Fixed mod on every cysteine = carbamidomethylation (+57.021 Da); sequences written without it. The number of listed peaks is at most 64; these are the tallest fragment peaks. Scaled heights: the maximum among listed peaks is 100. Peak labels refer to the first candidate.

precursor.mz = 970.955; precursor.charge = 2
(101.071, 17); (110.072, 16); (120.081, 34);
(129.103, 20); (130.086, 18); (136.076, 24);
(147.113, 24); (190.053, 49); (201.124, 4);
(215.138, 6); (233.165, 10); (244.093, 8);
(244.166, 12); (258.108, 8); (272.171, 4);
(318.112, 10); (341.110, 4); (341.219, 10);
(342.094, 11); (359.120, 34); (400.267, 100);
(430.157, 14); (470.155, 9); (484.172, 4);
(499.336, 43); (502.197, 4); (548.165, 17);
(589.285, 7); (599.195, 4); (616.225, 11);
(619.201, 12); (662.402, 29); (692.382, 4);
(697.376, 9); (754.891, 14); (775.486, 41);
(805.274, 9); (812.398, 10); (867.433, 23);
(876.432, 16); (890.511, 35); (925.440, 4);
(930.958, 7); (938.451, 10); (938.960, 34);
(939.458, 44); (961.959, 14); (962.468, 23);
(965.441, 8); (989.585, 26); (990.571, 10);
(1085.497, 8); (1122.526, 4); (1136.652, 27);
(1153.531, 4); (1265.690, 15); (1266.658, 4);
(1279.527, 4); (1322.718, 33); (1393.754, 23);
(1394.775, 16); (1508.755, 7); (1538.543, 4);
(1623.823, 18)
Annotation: y(1) (147.113); y(3) (400.267); y(4) (499.336); y(5) (662.402); y(6) (775.486); y(7) (890.511); y(8) (989.585); y(9) (1136.652); y(10) (1265.690); y(11) (1322.718); y(12) (1393.754); y(12)^2+ (697.376); y(13) (1508.755); y(13)^2+ (754.891); b(7) (805.274); b(11) (1279.527); y(1)-H2O (129.103); y(1)-NH3 (130.086); y(15)-NH3^2+ (867.433); prec-CH4SO^2+ (938.960); prec-H2O^2+ (961.959); prec-NH3^2+ (962.468); int. DAG (244.093); int. AGE (258.108); immonium Q (101.071); immonium F (120.081); immonium Y (136.076); prec-CH4SO^2+ M+1 (939.458)
Likeliest peptide: (+43.01)-M(+15.99)QNDAGEFVDLYVPRK
Certainty: 0.90
Formula: C84H129N23O28S | Monoisotopic mass: 1939.9098 Da | Explained intensity: 65% | Bond coverage: 12 of 15 | Source protein: Small ribosomal subunit protein eS21 (RPS21, P63220) | Protein's organism: Homo sapiens | Order taken from the database: M1-N3, P14-R15

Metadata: The sample analysed here came from Homo sapiens. Sample conditions: method: Q Exactive, LC-MS/MS. Cleaved with trypsin. How were the ions fragmented? By HCD.